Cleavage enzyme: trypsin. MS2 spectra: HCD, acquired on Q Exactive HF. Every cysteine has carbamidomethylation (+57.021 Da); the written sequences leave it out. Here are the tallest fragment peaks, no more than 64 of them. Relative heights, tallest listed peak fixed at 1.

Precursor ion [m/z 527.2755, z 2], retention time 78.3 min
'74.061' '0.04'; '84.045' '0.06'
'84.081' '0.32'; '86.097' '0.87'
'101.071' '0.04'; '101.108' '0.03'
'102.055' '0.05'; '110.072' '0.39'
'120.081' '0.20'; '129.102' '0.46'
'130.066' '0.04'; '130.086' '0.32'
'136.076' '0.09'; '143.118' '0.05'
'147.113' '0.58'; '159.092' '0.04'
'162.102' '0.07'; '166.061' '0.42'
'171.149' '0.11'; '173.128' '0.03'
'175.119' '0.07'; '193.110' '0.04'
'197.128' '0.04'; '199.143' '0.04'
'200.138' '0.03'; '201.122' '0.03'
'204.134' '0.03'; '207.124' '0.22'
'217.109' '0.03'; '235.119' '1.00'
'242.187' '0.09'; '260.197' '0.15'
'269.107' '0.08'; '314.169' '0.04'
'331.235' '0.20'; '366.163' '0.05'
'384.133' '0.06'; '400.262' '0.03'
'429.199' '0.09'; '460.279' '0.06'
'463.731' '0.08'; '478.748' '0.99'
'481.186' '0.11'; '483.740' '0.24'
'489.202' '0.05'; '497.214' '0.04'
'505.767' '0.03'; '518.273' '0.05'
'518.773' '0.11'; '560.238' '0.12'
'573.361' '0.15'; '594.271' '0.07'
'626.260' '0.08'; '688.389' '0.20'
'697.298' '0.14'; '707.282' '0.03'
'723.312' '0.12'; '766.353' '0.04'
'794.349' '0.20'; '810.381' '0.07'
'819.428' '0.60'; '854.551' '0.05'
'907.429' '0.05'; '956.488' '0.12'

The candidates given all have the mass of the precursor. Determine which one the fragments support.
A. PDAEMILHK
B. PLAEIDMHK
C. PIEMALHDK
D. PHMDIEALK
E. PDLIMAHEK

It is D, PHMDIEALK. Matches among the b and y ions: 4 for A, 4 for B, 4 for C, 16 for D and 4 for E.

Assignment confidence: 0.99
Fragment matches: imm(E-H2O) at 84.045, imm(K-NH3) at 84.081, imm(L/I) at 86.097, imm(K) at 101.108, imm(E) at 102.055, imm(H) at 110.072, y1-H2O+ at 129.102, y1-NH3+ at 130.086, y1+ at 147.113, a2+ at 207.124, b2-H2O+ at 217.109, b2+ at 235.119, y2-H2O+ at 242.187, y2+ at 260.197, internal HM at 269.107, internal IEA at 314.169, y3+ at 331.235, b3+ at 366.163, internal HMD at 384.133, internal DIEA at 429.199, y4+ at 460.279, y8++ at 478.748, b4+ at 481.186, internal MDIE at 489.202, p-H2O++ at 518.273, y5+ at 573.361, b5+ at 594.271, y6+ at 688.389, b6+ at 723.312, a7+ at 766.353, b7+ at 794.349, y7+ at 819.428, b8+ at 907.429, y8+ at 956.488